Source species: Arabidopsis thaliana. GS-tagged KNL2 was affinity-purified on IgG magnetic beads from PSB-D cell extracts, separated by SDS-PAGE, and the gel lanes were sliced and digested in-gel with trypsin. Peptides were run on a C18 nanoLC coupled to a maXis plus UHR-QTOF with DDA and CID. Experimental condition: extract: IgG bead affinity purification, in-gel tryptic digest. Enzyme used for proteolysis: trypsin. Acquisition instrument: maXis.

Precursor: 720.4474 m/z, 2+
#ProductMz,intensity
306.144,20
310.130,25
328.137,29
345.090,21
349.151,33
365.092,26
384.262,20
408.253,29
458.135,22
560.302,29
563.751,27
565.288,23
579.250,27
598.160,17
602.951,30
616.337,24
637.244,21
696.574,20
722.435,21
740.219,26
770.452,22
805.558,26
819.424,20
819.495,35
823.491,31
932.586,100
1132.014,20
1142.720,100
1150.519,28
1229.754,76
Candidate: PLSPILEGFIILK
Chance of being right: 90%
PTMs: none
Theoretical neutral mass: 1438.8799 Da
Mass error: +0.2 ppm
Protein match: 26S proteasome non-ATPase regulatory subunit 2 homolog A (RPN1A, Q9SIV2)
Protein positions: 871-883
Measured neutral mass: 1438.880 Da
Cleavage: one end was not made by the enzyme
Residues whose order the peaks leave open: P1-L2, P4-I5, E7-K13
Explained peaks:
  932.586 y8
  1142.720 y10
  1229.754 y11
  819.495 y7